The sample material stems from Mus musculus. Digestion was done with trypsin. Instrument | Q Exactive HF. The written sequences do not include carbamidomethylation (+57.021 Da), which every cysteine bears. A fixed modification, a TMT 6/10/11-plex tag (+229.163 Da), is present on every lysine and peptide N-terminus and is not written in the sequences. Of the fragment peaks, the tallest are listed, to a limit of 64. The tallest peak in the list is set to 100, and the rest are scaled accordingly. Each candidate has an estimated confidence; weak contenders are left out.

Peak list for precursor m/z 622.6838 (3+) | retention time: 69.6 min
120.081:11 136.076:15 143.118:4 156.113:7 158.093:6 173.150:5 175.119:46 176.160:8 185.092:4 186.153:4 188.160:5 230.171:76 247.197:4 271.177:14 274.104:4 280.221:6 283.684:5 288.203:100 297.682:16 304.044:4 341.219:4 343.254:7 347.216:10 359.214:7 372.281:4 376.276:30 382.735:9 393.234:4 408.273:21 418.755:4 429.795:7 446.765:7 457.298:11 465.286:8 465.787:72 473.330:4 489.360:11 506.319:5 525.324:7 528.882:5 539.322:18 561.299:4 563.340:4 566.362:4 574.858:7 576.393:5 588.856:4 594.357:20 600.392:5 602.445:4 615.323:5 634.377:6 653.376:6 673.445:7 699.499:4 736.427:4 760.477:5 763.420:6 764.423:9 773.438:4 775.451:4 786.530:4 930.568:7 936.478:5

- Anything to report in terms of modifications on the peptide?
  None.

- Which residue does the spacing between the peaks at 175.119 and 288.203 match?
  A difference of 113.084 is observed; it matches leucine or isoleucine (L/I), residue mass 113.084.

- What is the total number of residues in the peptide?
  12 residues.

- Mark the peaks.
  {"175.12": "y1", "288.20": "y2", "561.30": "y5", "936.48": "y8", "408.27": "b3^2", "930.57": "b4", "465.79": "b4^2", "539.32": "b5^2", "588.86": "b6^2", "653.38": "b7^2", "158.09": "y1-NH3", "271.18": "y2-NH3", "274.10": "int(TGD)", "120.08": "F immonium", "230.17": "tag ion"}

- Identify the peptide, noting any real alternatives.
  #1 KLDDFVETGDIR (prob. 99%)
Looks chimeric with: LNHVAAGLVSPSLK (3+, m/z 622.05): y1 376.28, b2 457.30, y2 489.36, y3 576.39, b3 594.36, y4 673.45, y5 760.48